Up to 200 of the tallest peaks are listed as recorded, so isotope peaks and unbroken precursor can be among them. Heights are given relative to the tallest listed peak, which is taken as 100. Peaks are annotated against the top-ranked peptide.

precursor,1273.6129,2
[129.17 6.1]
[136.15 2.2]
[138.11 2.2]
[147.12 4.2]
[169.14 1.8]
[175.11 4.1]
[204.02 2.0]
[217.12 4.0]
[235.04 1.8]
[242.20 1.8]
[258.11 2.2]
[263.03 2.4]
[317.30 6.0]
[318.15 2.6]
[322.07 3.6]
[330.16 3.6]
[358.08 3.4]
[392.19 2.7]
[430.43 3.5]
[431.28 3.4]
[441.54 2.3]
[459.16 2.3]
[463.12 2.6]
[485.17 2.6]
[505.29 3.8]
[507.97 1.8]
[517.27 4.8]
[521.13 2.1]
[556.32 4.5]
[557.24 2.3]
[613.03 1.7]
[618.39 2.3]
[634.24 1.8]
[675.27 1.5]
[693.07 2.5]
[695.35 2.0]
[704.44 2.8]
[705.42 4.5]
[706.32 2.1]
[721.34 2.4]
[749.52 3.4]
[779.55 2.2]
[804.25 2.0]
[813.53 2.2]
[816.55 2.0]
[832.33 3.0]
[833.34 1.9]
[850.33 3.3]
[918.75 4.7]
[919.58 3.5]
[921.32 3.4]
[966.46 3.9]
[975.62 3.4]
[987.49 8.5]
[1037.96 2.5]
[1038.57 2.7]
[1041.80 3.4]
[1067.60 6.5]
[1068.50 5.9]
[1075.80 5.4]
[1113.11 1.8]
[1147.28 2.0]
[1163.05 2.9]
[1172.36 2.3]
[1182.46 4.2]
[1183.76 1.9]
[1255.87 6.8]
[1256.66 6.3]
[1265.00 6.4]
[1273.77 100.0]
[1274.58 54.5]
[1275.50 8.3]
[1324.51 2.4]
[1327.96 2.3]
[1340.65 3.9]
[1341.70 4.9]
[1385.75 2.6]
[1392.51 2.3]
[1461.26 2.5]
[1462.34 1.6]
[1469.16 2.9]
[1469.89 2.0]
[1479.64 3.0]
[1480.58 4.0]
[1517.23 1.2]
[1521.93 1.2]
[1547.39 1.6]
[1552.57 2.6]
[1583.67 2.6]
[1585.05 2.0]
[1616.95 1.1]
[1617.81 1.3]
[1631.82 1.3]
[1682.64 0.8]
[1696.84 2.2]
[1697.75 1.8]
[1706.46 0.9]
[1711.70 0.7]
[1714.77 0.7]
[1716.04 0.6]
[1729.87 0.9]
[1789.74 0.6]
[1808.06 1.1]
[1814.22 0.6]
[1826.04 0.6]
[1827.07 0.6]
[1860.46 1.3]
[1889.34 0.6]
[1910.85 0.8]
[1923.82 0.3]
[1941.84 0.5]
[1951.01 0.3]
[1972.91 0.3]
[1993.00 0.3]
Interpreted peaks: 129.17 y1-18, 147.12 y1, 217.12 b2, 242.20 y2-18, 317.30 y3, 330.16 b3, 430.43 y4, 459.16 b4, 517.27 y5, 556.32 b5-18, 618.39 y6, 705.42 y7, 706.32 y7 isotope, 721.34 b6, 816.55 y8-17, 832.33 b7-18, 833.34 b7-18 isotope, 850.33 b7, 987.49 y18^2, 1067.60 y10, 1182.46 y11, 1265.00 p-18^2, 1340.65 y13, 1479.64 b13, 1583.67 y15, 1696.84 y16, 1697.75 y16 isotope, 1826.04 y17, 1827.07 y17 isotope, 1910.85 b17-18, 1972.91 y18
Top hit: SELEDFELDKSADFSQSTSIGIK [99%]
Modified residues: none | Error: +1.6 ppm | Explained intensity: 23% | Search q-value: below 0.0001 | Taxon: Homo sapiens

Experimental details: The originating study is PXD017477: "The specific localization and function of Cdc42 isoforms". Source species: Homo sapiens. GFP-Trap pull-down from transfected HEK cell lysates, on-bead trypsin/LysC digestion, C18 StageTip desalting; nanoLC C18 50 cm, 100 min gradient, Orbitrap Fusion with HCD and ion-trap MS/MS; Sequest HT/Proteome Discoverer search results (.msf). Experimental condition: strain: HEK; material: cell lysate; extract: GFP-Trap immunoprecipitation, on-bead trypsin/LysC digest; time: 2 days after transfection. Enzyme used for proteolysis: trypsin. Which instrument and fragmentation? Orbitrap Fusion and HCD. Low-resolution MS/MS; allow 0.5 m/z on fragment masses.